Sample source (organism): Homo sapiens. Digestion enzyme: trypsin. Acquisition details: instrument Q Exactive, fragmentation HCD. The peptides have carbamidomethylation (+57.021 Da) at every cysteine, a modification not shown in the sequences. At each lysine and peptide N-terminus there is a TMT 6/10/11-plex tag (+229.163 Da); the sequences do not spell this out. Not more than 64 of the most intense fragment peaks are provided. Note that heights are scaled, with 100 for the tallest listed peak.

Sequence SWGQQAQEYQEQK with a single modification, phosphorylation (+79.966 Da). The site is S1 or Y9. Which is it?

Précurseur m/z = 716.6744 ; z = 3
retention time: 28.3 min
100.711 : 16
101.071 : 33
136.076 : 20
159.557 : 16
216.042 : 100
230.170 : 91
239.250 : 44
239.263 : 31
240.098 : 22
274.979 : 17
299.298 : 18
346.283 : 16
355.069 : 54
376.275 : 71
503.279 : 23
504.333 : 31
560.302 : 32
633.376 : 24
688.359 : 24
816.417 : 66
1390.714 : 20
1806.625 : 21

The peptide is SWGQQAQEY[+79.9663]QEQK; the site is Y9. The fragment evidence, b3 at 560.302, b4 at 688.359 and b5 at 816.417, agrees with Y9 but not with S1.

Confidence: 99%
Peak labels:
m/z 101.071: Imm-Q
m/z 136.076: Imm-Y
m/z 216.042: Imm-Y(ph)
m/z 230.170: tag ion
m/z 376.275: y1
m/z 503.279: b2
m/z 504.333: y2
m/z 560.302: b3
m/z 633.376: y3
m/z 688.359: b4
m/z 816.417: b5